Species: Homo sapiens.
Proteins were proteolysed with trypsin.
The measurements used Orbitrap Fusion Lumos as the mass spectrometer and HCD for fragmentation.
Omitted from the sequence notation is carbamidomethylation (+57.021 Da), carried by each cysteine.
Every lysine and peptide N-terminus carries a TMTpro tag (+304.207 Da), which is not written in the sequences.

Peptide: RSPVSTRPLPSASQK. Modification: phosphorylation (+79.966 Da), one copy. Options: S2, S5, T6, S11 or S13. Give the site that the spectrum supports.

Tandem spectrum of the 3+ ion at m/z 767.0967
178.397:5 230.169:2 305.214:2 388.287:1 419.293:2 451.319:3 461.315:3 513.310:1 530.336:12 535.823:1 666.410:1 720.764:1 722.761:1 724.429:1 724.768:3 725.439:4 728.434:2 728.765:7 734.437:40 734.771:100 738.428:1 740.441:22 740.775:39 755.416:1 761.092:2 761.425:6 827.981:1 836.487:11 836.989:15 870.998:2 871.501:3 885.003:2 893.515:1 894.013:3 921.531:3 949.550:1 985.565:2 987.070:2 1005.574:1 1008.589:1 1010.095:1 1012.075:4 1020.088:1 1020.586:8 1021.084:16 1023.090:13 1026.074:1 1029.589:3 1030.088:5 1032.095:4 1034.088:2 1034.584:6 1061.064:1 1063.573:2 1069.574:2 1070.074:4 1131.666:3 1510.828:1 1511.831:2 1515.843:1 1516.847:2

The signal assigned to y(11)²⁺ at 738.428 and y(13)²⁺ at 836.487 is compatible with S2 and not with S5. Judged by y(11)²⁺ at 738.428 and y(13)²⁺ at 836.487, the fit is to S2 and not to T6. The ion evidence from y(13)²⁺ at 836.487, y(6) at 921.531 and y(8) at 1131.666 matches a modified S2 and not a modification on S11. Site: S2. Peptide: RS(+79.97)PVSTRPLPSASQK.

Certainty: confident
Assignments: 305.21 intact tag, 451.32 y(1), 461.32 b(1), 530.34 b(2)-H3PO4, 535.82 b(7)-H3PO4²⁺, 666.41 y(3), 734.44 parent-H3PO4³⁺, 734.77 parent-H3PO4³⁺ isotope, 738.43 y(11)²⁺, 761.09 parent-H2O³⁺, 761.43 parent-NH3³⁺, 827.98 y(13)-NH3²⁺, 836.49 y(13)²⁺, 836.99 y(13)²⁺ isotope, 871.00 y(14)-H3PO4²⁺, 871.50 y(14)-H3PO4²⁺ isotope, 921.53 y(6), 1131.67 y(8)